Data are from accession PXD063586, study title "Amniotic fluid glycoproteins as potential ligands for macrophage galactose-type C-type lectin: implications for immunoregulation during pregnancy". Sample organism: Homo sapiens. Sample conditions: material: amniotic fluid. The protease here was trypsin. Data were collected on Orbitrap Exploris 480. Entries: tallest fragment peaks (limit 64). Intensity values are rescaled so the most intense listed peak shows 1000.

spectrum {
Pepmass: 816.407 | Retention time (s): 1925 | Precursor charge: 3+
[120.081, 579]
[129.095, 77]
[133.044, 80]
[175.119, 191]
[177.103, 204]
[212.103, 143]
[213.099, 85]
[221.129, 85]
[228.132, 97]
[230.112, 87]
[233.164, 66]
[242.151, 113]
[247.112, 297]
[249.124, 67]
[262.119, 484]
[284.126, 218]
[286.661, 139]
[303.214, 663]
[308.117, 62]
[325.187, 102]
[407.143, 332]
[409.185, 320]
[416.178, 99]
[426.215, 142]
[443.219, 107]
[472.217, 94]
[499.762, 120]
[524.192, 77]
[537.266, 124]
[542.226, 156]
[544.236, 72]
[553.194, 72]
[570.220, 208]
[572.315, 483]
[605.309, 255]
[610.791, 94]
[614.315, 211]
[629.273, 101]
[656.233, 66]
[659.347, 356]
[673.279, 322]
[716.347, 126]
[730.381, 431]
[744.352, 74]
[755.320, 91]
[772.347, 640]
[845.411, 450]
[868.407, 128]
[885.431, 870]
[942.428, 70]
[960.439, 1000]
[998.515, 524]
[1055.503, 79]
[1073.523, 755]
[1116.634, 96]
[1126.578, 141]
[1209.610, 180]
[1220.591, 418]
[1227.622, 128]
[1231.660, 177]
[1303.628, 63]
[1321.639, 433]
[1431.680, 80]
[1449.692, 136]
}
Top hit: DK(cam)DQEVLLQTFLDDASPGDKR (prob. 50%); D(cam)KDQEVLLQTFLDDASPGDKR (prob. 10%); (cam)-DKDQEVLLQTFLDDASPGDKR (prob. 5%); DKD(cam)QEVLLQTFLDDASPGDKR (prob. 5%)
Positional isomers that this scan does not fully resolve.
Measured neutral mass: 2446.199 Da
Ion assignments (best match):
960.439,y9
885.431,b7
1073.523,y10
303.214,y2
772.347,b6
120.081,imm(F)
998.515,b8
572.315,y5
845.411,y8
1321.639,y12
730.381,y7
1220.591,y11
659.347,y6
673.279,b5
605.309,b10-H2O++
284.126,b2-NH3
614.315,b10++
175.119,y1
1209.610,b10-H2O
212.103,int. QT-H2O
1126.578,b9
286.661,y5++
1449.692,y13
868.407,b7-NH3
1227.622,b10
716.347,y13-H2O++
537.266,y10++
499.762,b8++
242.151,int. LQ
443.219,b7++
416.178,b3
755.320,b6-NH3
230.112,int. QT
221.129,int. TF-CO
1431.680,y13-H2O
1055.503,y10-H2O
744.352,a6
544.236,b4
942.428,y9-H2O
249.124,int. TF
1303.628,y12-H2O